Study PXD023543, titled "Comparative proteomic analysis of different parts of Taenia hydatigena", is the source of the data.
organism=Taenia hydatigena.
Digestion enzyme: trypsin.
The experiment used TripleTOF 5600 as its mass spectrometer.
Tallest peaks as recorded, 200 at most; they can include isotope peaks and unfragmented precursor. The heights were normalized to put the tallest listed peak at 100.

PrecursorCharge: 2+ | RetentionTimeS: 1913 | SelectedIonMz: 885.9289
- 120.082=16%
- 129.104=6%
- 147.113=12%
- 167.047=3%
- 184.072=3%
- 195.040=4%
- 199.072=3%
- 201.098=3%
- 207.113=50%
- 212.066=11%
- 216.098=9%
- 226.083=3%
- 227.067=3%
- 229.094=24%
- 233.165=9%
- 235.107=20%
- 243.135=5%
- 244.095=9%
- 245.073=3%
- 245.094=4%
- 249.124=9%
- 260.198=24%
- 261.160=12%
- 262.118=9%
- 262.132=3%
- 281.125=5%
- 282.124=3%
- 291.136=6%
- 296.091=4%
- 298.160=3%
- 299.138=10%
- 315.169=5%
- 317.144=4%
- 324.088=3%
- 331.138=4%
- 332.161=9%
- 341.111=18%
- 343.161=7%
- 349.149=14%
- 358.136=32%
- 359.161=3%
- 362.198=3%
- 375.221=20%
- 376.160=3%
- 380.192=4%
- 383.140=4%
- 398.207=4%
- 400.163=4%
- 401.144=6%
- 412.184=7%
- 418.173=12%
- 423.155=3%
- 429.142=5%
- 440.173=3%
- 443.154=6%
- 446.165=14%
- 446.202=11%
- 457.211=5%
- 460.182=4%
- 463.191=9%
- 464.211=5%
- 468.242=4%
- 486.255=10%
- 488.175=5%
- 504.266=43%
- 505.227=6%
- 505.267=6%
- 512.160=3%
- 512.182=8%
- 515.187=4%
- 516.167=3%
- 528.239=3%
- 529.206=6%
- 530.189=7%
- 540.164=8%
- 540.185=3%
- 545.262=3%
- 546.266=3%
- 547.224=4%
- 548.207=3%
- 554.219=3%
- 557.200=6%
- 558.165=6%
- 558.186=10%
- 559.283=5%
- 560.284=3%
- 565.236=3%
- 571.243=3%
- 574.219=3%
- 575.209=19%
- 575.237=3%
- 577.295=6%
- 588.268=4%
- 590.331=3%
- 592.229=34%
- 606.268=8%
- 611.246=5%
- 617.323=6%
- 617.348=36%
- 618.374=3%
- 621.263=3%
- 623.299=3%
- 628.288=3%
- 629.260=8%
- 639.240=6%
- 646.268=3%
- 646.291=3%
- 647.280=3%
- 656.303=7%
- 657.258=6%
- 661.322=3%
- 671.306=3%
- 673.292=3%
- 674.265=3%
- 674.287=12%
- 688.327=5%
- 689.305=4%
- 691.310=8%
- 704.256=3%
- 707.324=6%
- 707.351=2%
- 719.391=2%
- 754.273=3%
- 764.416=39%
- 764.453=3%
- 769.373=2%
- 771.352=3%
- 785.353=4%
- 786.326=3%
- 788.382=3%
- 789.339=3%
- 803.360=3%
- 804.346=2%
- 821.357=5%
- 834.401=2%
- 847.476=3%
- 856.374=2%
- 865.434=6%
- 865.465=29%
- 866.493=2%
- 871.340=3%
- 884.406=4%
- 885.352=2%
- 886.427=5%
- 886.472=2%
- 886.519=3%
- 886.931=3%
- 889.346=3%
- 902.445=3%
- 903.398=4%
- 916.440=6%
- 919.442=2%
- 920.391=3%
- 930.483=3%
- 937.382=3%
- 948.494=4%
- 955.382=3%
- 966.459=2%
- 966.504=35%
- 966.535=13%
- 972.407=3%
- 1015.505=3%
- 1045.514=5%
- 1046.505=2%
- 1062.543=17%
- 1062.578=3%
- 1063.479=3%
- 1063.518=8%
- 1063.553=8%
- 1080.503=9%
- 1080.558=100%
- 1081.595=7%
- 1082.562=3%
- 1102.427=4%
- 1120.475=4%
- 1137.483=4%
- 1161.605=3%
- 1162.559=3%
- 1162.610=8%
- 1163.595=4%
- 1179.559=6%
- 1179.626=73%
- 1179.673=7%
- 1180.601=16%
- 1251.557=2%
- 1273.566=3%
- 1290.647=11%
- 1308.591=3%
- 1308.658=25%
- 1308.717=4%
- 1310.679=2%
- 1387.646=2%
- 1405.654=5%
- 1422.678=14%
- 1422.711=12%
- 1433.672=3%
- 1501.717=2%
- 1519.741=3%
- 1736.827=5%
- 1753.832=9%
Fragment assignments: 147.113 -> y1 +K, 260.198 -> y2 +L, 375.221 -> y3 +D, 504.266 -> y4 +E, 617.348 -> y5 +I, 764.416 -> y6 +F, 865.465 -> y7 +T, 966.504 -> y8 +T, 1080.558 -> y9 +N, 1179.626 -> y10 +V, 1308.658 -> y11 +E, 262.118 -> b2 +NF, 376.160 -> b3 +N, 463.191 -> b4 +S, 592.229 -> b5 +E, 691.310 -> b6 +V, 486.255 -> y4-H2O, 948.494 -> y8-H2O, 1062.543 -> y9-H2O, 1063.518 -> y9-NH3, 1161.605 -> y10-H2O, 1162.610 -> y10-NH3, 1290.647 -> y11-H2O, 245.094 -> b2-NH3, 446.165 -> b4-NH3, 574.219 -> b5-H2O, 575.209 -> b5-NH3, 673.292 -> b6-H2O, 674.287 -> b6-NH3, 1137.483 -> b10-NH3, 216.098 -> int. NT, 233.165 -> int. FI-CO, 243.135 -> int. IE, 249.124 -> int. TF, 261.160 -> int. FI, 317.144 -> int. NTT, 331.138 -> int. FNS-H2O, 343.161 -> int. EVN, 349.149 -> int. FNS, 464.211 -> int. NTTF, 505.227 -> int. FIED, 120.082 -> F immonium, 505.267 -> y4 isotope
Hits:
1) NFNSEVNTTFIEDLK [0.65]
2) NFSNEVNTTFIEDLK [0.35]
Two adjacent residues could be the other way round.